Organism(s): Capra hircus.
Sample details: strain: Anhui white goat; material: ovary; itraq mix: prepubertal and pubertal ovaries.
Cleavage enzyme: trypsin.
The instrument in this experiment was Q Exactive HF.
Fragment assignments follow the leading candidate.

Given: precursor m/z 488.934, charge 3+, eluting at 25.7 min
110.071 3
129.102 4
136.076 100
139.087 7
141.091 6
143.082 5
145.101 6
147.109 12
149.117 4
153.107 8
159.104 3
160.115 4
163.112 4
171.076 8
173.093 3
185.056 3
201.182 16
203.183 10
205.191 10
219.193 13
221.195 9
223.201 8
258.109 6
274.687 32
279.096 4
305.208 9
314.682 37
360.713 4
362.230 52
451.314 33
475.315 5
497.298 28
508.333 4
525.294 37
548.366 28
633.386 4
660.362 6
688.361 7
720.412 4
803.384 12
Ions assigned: 136.076 [imm(Y)] | 274.687 [y2 2+] | 279.096 [int. YD] | 305.208 [cleaved tag] | 362.230 [b1] | 451.314 [y1] | 497.298 [a2] | 525.294 [b2] | 548.366 [y2] | 660.362 [a3] | 688.361 [b3] | 803.384 [b4]
Assignment: [iTRAQ8plex]-GYYDNPK[iTRAQ8plex]
Conf.: near certain
PTMs: an iTRAQ 8-plex tag on the N-terminus and an iTRAQ 8-plex tag on K7
Molecular formula: C53[13C]14H101N15[15N]2O19
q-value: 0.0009
Precursor neutral mass: 1463.780 Da